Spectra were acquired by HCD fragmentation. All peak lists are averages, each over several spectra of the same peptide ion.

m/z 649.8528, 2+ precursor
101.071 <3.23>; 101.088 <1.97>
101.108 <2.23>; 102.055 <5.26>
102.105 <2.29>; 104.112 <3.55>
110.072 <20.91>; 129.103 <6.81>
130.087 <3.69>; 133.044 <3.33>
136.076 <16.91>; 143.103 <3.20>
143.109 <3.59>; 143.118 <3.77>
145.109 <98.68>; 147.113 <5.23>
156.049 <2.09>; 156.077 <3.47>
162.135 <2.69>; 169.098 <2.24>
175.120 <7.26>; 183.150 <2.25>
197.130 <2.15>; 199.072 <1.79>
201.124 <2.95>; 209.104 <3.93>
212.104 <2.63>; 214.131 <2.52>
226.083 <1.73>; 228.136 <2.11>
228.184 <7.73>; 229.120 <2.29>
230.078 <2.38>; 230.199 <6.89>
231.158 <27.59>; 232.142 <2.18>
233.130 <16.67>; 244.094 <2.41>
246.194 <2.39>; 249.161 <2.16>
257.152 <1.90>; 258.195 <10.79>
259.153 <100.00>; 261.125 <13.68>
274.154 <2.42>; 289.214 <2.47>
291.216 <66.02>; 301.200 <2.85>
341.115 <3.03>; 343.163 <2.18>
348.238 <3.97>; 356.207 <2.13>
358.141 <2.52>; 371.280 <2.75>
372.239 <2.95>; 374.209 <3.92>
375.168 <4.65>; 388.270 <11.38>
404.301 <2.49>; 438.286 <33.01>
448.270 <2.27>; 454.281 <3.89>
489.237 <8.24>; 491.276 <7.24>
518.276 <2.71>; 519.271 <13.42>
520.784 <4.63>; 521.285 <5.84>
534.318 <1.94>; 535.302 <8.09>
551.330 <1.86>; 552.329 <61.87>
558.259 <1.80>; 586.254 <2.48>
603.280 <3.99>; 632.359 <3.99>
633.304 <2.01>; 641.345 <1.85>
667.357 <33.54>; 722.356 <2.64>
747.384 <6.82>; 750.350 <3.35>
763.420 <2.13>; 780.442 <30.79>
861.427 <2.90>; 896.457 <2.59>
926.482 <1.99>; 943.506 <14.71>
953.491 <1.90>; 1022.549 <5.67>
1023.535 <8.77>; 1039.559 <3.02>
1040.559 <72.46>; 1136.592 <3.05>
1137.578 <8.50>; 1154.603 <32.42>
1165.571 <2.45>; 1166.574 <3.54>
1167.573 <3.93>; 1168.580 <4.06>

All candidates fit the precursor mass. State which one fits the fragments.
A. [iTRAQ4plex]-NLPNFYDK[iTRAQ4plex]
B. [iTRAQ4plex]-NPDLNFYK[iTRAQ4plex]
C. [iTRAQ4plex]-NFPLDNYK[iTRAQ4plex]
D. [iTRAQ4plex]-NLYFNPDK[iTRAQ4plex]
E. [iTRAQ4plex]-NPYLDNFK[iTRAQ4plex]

Select E ([iTRAQ4plex]-NPYLDNFK[iTRAQ4plex]). Ion types: b and y; matched: 5 for A, 7 for B, 5 for C, 6 for D and 14 for E.

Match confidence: 0.99
Interpreted peaks: 259.153 b1, 145.109 cleaved tag, 1040.559 y7, 291.216 y1, 552.329 y3, 667.357 y4, 438.286 y2, 780.442 y5, 231.158 a1, 136.076 Y immonium, 233.130 PY-CO internal, 943.506 y6, 261.125 PY internal, 519.271 b3, 1023.535 y7-NH3, 489.237 PYLD internal, 535.302 y3-NH3, 491.276 a3, 747.384 b5, 521.285 y7^2+ iso1, 1022.549 y7-H2O, 520.784 y7^2+, 603.280 PYLDN internal, 632.359 b4, 374.209 PYL internal, 750.350 PYLDNF internal, 201.124 LD-CO internal, 861.427 b6, 230.078 DN internal, 229.120 LD internal, 343.163 LDN internal, 356.207 b2, 763.420 y5-NH3, 926.482 y6-NH3, 534.318 y3-H2O, 641.345 parent-NH3^2+